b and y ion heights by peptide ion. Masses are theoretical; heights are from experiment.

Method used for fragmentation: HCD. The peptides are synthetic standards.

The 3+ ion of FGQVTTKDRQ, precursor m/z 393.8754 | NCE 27
ion at 147.076, 2 <y1>
ion at 205.097, 8 <b2>
ion at 273.653, 2 <y4(2+)>
ion at 303.178, 6 <y2>
ion at 324.177, 4 <y5(2+)>
ion at 333.156, 3 <b3>
ion at 374.701, 14 <y6(2+)>
ion at 418.204, 8 <y3>
ion at 424.235, 20 <y7(2+)>
ion at 488.265, 10 <y8(2+)>
ion at 516.775, 100 <y9(2+)>
ion at 517.275, 45 <b9(2+)>
ion at 546.299, 7 <y4>
ion at 647.347, 9 <y5>
ion at 748.395, 17 <y6>
ion at 847.463, 7 <y7>

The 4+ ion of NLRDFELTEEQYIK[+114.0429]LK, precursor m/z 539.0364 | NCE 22
ion at 147.113, 9 <y1>
ion at 228.134, 7 <b2>
ion at 260.197, 16 <y2>
ion at 308.213, 9 <y4(2+)>
ion at 323.669, 3 <b5(2+)>
ion at 388.190, 32 <b6(2+)>
ion at 389.745, 10 <y5(2+)>
ion at 422.563, 13 <y9(3+)>
ion at 444.732, 10 <b7(2+)>
ion at 453.774, 6 <y6(2+)>
ion at 460.257, 13 <y10(3+)>
ion at 495.256, 15 <b8(2+)>
ion at 499.262, 2 <b4>
ion at 502.335, 74 <y3>
ion at 518.295, 10 <y7(2+)>
ion at 552.294, 3 <y12(3+)>
ion at 559.777, 9 <b9(2+)>
ion at 582.817, 16 <y8(2+)>
ion at 615.419, 54 <y4>
ion at 624.299, 29 <b10(2+)>
ion at 633.340, 100 <y9(2+)>
ion at 642.670, 19 <y14(3+)>
ion at 646.331, 14 <b5>
ion at 680.365, 15 <y15(3+)>
ion at 688.328, 26 <b11(2+)>
ion at 689.882, 65 <y10(2+)>
ion at 754.404, 9 <y11(2+)>
ion at 769.860, 11 <b12(2+)>
ion at 775.373, 60 <b6>
ion at 778.482, 40 <y5>
ion at 888.457, 21 <b7>
ion at 906.541, 9 <y6>
ion at 947.471, 2 <b14(2+)>
ion at 989.505, 8 <b8>
ion at 1035.583, 8 <y7>
ion at 1118.548, 6 <b9>
ion at 1164.626, 2 <y8>
ion at 1247.590, 2 <b10>
ion at 1375.649, 2 <b11>

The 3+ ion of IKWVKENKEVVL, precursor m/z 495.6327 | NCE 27
ion at 132.102, 49 <y1>
ion at 231.170, 18 <y2>
ion at 242.186, 26 <b2>
ion at 428.266, 7 <b3>
ion at 449.761, 2 <b7(2+)>
ion at 479.782, 7 <y8(2+)>
ion at 513.808, 2 <b8(2+)>
ion at 527.334, 3 <b4>
ion at 529.316, 7 <y9(2+)>
ion at 578.330, 10 <b9(2+)>
ion at 622.356, 100 <y10(2+)>
ion at 627.864, 47 <b10(2+)>
ion at 677.398, 47 <b11(2+)>
ion at 686.403, 40 <y11(2+)>
ion at 701.419, 2 <y6>
ion at 830.462, 4 <y7>
ion at 898.515, 1 <b7>
ion at 958.557, 7 <y8>
ion at 1057.625, 2 <y9>

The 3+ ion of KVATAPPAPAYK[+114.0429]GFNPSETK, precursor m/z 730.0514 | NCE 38
ion at 147.113, 13 <y1>
ion at 228.171, 5 <b2>
ion at 248.160, 36 <y2>
ion at 284.676, 10 <b6(2+)>
ion at 299.208, 7 <b3>
ion at 333.203, 6 <b7(2+)>
ion at 368.721, 2 <b8(2+)>
ion at 377.203, 8 <y3>
ion at 400.255, 4 <b4>
ion at 464.235, 14 <y4>
ion at 471.293, 60 <b5>
ion at 561.288, 100 <y5>
ion at 568.345, 20 <b6>
ion at 642.815, 4 <y10(2+)>
ion at 675.331, 24 <y6>
ion at 726.859, 14 <y12(2+)>
ion at 736.435, 54 <b8>
ion at 810.904, 2 <y14(2+)>
ion at 822.399, 11 <y7>
ion at 859.431, 20 <y15(2+)>
ion at 879.421, 65 <y8>
ion at 904.525, 14 <b10>
ion at 1067.588, 3 <b11>
ion at 1121.559, 14 <y9>
ion at 1284.622, 8 <y10>
ion at 1355.659, 6 <y11>
ion at 1452.712, 14 <y12>
ion at 1620.802, 3 <y14>

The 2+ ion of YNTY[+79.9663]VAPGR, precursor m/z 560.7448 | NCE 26
ion at 175.119, 3 <y1>
ion at 232.140, 5 <y2>
ion at 278.114, 53 <b2>
ion at 329.193, 88 <y3>
ion at 379.161, 14 <b3>
ion at 400.230, 61 <y4>
ion at 422.192, 63 <y7(2+)>
ion at 479.213, 25 <y8(2+)>
ion at 499.299, 62 <y5>
ion at 622.191, 8 <b4>
ion at 721.259, 9 <b5>
ion at 742.328, 48 <y6>
ion at 792.296, 5 <b6>
ion at 843.376, 100 <y7>
ion at 957.419, 16 <y8>

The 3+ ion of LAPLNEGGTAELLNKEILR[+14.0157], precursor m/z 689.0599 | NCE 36
ion at 185.128, 19 <b2>
ion at 189.135, 44 <y1>
ion at 282.181, 5 <b3>
ion at 302.219, 16 <y2>
ion at 336.724, 4 <y5(2+)>
ion at 393.745, 6 <y6(2+)>
ion at 415.303, 28 <y3>
ion at 450.287, 5 <y7(2+)>
ion at 506.829, 21 <y8(2+)>
ion at 544.345, 43 <y4>
ion at 571.351, 5 <y9(2+)>
ion at 606.869, 16 <y10(2+)>
ion at 657.393, 12 <y11(2+)>
ion at 685.904, 23 <y12(2+)>
ion at 714.414, 80 <y13(2+)>
ion at 778.936, 42 <y14(2+)>
ion at 786.483, 89 <y6>
ion at 835.957, 100 <y15(2+)>
ion at 892.499, 41 <y16(2+)>
ion at 899.567, 72 <y7>
ion at 941.026, 15 <y17(2+)>
ion at 1012.651, 53 <y8>
ion at 1141.694, 36 <y9>
ion at 1212.731, 31 <y10>
ion at 1313.779, 10 <y11>
ion at 1370.800, 14 <y12>
ion at 1427.822, 23 <y13>
ion at 1556.864, 4 <y14>

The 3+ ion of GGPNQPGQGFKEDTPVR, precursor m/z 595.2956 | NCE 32
ion at 115.050, 1 <b2>
ion at 175.119, 7 <y1>
ion at 212.103, 17 <b3>
ion at 326.146, 7 <b4>
ion at 371.240, 5 <y3>
ion at 422.730, 3 <y7(2+)>
ion at 454.204, 5 <b5>
ion at 472.288, 20 <y4>
ion at 524.775, 4 <y9(2+)>
ion at 587.315, 6 <y5>
ion at 588.804, 2 <y10(2+)>
ion at 617.315, 11 <y11(2+)>
ion at 665.841, 100 <y12(2+)>
ion at 716.357, 11 <y6>
ion at 729.870, 3 <y13(2+)>
ion at 786.892, 10 <y14(2+)>
ion at 835.418, 3 <y15(2+)>
ion at 844.452, 6 <y7>
ion at 991.521, 2 <y8>
ion at 1048.542, 6 <y9>
ion at 1233.622, 1 <y11>
ion at 1330.675, 3 <y12>

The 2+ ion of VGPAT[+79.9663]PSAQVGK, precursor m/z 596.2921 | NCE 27
ion at 147.113, 11 <y1>
ion at 157.097, 2 <b2>
ion at 204.134, 15 <y2>
ion at 254.150, 3 <b3>
ion at 303.203, 7 <y3>
ion at 325.187, 5 <b4>
ion at 431.261, 4 <y4>
ion at 502.298, 3 <y5>
ion at 518.247, 100 <y10(2+)>
ion at 546.758, 49 <y11(2+)>
ion at 589.330, 3 <y6>
ion at 686.383, 62 <y7>
ion at 867.397, 8 <y8>
ion at 889.382, 3 <b9>
ion at 938.434, 7 <y9>
ion at 988.450, 3 <b10>
ion at 1035.487, 5 <y10>